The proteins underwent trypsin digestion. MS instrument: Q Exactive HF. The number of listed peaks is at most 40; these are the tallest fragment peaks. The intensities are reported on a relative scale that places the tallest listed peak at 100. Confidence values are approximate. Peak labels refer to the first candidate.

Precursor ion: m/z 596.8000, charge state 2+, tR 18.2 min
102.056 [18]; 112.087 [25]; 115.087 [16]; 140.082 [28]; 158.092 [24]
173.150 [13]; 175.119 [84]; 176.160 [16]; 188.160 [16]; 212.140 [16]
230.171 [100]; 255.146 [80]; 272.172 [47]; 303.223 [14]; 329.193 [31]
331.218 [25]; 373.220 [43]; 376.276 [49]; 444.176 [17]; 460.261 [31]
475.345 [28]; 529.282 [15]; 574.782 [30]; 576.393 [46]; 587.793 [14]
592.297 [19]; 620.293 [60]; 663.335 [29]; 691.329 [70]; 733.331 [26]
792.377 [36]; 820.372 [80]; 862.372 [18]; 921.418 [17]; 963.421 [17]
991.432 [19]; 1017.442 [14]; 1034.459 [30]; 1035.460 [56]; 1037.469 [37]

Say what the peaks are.
102.056 → immonium E
112.087 → immonium R-NH3
158.092 → y1-NH3
175.119 → y1
230.171 → intact tag
255.146 → y2-NH3
272.172 → y2
303.223 → a1
331.218 → b1
373.220 → y3
460.261 → b2
587.793 → precursor-H2O^2
592.297 → a3
620.293 → b3
663.335 → a4
691.329 → b4
733.331 → y6
792.377 → a5
820.372 → b5
862.372 → y7
921.418 → b6

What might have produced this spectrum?
[TMT6plex]-TEC[Carbamidomethyl]AETPR (confidence 99%)

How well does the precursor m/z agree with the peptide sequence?
Taking 596.7951 as the calculated m/z, the error equals +8.2 ppm.